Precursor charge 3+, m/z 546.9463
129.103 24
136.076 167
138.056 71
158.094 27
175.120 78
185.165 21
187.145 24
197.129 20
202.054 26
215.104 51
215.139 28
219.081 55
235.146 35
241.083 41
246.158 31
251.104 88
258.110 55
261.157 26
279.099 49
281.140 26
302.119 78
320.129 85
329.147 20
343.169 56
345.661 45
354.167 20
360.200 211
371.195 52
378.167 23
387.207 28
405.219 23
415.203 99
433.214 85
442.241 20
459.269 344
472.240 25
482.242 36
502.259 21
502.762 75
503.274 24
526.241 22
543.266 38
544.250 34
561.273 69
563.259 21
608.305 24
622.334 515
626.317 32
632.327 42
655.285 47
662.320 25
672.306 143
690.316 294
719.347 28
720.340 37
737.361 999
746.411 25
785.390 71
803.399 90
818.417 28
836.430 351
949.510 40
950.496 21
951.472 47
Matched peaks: {"136.076": "Imm-Y", "158.094": "y1-NH3+", "175.120": "y1+", "187.145": "internal-TI-CO", "197.129": "internal-TI-H2O", "215.104": "internal-VD", "215.139": "internal-TI", "219.081": "b2+", "246.158": "y2+", "251.104": "internal-DY-CO", "258.110": "internal-QE", "279.099": "internal-DY", "302.119": "b3-H2O+", "320.129": "b3+", "360.200": "y3+", "371.195": "internal-IQE", "378.167": "internal-VDY", "405.219": "a4+", "415.203": "b4-H2O+", "433.214": "b4+", "442.241": "y4-NH3+", "459.269": "y4+", "472.240": "internal-TIQE", "543.266": "b5-H2O+", "544.250": "b5-NH3+", "561.273": "b5+", "622.334": "y5+", "626.317": "b6-CH4SO+", "662.320": "a6+", "672.306": "b6-H2O+", "690.316": "b6+", "719.347": "y6-H2O+", "720.340": "y6-NH3+", "737.361": "y6+", "785.390": "b7-H2O+", "803.399": "b7+", "818.417": "y7-H2O+", "836.430": "y7+", "949.510": "y8+"}
Candidate: AM[Oxidation]TIQELVDYVNAR
Chance of being right: 99%
Modifications: oxidation on M2; Molecular formula: C70H115N19O24S; Calculated mass: 1637.8083 Da; Mass error: +5.3 ppm; Share of listed intensity explained: 84%; Source protein: Tyrosine-protein phosphatase non-receptor type 9 (PTPN9, P43378); Taxon: Homo sapiens

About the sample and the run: This sample is of Homo sapiens origin. Precursors were fragmented using HCD.